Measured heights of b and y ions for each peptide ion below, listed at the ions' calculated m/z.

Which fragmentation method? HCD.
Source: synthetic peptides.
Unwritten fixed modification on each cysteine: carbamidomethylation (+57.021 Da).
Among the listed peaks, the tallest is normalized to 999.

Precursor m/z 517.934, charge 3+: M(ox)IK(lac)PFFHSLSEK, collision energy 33
147.113=999 = y1
261.127=57 = b2
276.155=116 = y2
350.685=161 = y6^2
353.186=24 = b5^2
363.187=310 = y3
424.219=57 = y7^2
426.720=38 = b6^2
461.243=288 = b3
476.271=175 = y4
497.753=213 = y8^2
546.280=914 = y9^2
563.304=718 = y5
646.338=397 = y10^2
700.362=454 = y6
847.431=478 = y7
852.432=31 = b6
994.499=325 = y8
1091.552=387 = y9

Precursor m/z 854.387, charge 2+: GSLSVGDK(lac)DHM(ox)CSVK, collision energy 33
145.061=281 = b2
147.113=631 = y1
258.145=556 = b3
333.213=309 = y3
345.177=999 = b4
1264.530=443 = y10

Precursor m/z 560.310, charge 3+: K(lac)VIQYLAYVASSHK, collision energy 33
147.113=246 = y1
265.140=34 = y5^2
271.171=23 = b4^2
284.172=273 = y2
300.192=353 = b2
314.674=55 = y6^2
371.204=141 = y3
396.206=88 = y7^2
409.245=97 = b6^2
413.276=210 = b3
444.763=46 = b7^2
458.236=348 = y4
529.273=999 = y5
541.334=490 = b4
628.341=771 = y6
704.398=780 = b5
791.405=610 = y7
817.482=190 = b6
862.442=734 = y8
888.519=232 = b7
975.526=118 = y9
1051.582=43 = b8
1138.589=218 = y10